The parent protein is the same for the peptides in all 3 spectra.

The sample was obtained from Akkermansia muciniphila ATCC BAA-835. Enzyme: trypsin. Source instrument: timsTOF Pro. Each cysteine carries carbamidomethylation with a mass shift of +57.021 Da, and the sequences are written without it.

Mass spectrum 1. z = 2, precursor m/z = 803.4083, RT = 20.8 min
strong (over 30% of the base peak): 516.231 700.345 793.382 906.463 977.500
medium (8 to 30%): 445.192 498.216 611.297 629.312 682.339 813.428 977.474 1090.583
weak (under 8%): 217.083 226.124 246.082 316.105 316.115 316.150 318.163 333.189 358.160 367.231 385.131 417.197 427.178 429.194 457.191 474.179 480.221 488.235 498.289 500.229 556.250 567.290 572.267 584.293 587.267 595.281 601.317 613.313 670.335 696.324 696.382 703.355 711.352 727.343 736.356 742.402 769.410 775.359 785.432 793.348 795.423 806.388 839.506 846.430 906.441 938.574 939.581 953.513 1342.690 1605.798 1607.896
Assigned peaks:
316.115	internal-DEA
316.150	b3
333.189	y3
358.160	internal-LDE
417.197	a4
427.178	b4-H2O
429.194	internal-LDEA
445.192	b4
488.235	a5
498.216	b5-H2O
516.231	b5
595.281	y5
601.317	a6
611.297	b6-H2O
629.312	b6
682.339	b7-H2O
696.324	y6
700.345	b7
703.355	y13++
775.359	y7-H2O
785.432	a8
793.382	y7
795.423	b8-H2O
813.428	b8
906.463	y8
977.500	y9
1090.583	y10
1605.798	p
Proposed sequence: SLDEAIALPTDFSAR [99%]

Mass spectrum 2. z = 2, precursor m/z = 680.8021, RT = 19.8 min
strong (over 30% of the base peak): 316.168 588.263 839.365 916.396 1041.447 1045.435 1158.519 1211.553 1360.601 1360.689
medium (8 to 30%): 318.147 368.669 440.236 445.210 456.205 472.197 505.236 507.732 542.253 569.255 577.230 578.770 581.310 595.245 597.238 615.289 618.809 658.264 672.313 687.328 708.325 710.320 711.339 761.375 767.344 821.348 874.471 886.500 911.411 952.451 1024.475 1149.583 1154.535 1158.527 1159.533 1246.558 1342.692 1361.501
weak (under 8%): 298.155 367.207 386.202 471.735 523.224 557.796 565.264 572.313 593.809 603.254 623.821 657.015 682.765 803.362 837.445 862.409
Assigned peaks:
298.155	b3-H2O
316.168	b3
445.210	b4
523.224	y9++
569.255	b10-NH3++
588.263	y5
615.289	y11++
687.328	y6
916.396	y8
1041.447	b9
1045.435	y9
1154.535	b10
1158.527	y10
1159.533	y10 iso1
1211.553	b11
1360.601	p
Proposed sequence: MAIENDVHMIGM [99%]

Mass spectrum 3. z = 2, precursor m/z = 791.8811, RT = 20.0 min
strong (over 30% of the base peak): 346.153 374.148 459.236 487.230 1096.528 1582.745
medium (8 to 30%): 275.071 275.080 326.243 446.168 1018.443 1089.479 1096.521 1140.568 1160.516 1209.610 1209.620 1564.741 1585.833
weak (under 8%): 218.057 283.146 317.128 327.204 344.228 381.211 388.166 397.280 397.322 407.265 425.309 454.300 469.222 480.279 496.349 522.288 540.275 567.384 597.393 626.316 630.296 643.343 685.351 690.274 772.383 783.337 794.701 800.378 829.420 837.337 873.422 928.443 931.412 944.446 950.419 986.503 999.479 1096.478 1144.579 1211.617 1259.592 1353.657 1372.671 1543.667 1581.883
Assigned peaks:
218.057	b2
275.080	b3
327.204	internal-GGVI
346.153	a4
374.148	b4
407.265	y3
459.236	a5
469.222	b5-H2O
487.230	b5
522.288	y4
685.351	y5
690.274	internal-PAQDYD
800.378	y6
928.443	y7
999.479	y8
1096.528	y9
1209.620	y10
1582.745	p
Proposed sequence: CGGVIPAQDYDFLK [99%]

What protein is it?
methylmalonyl-CoA mutase (Amuc_1983, B2UNS8).

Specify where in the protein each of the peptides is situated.
SLDEAIALPTDFSAR (358-372), MAIENDVHMIGM (629-640), CGGVIPAQDYDFLK (670-683).

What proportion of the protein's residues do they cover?
41 of 714 residues; coverage 6%.